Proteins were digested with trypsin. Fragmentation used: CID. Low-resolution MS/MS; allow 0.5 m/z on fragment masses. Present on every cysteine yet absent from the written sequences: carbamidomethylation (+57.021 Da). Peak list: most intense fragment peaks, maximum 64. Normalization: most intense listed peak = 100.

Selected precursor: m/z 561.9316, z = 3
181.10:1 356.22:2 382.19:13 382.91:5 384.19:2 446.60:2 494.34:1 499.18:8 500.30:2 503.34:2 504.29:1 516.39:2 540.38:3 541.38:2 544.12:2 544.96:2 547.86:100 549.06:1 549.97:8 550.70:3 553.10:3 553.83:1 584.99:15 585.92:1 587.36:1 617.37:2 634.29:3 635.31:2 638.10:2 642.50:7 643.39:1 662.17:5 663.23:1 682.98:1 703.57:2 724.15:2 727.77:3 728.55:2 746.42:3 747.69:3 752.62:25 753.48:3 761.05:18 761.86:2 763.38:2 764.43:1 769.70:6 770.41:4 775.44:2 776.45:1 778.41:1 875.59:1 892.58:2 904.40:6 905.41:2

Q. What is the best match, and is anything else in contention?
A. (carb)-HGYDYIEIRTMDK
Confidence in the match: probable

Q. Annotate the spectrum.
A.
- 382.19: y6++
- 584.99: y9++
- 642.50: y10++
- 724.15: y11++
- 746.42: y6-NH3
- 752.62: y12++

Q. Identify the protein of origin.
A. Inosose isomerase (iolI, P42419), residues 26 to 38.

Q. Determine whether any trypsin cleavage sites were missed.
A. Missed after R9; count 1.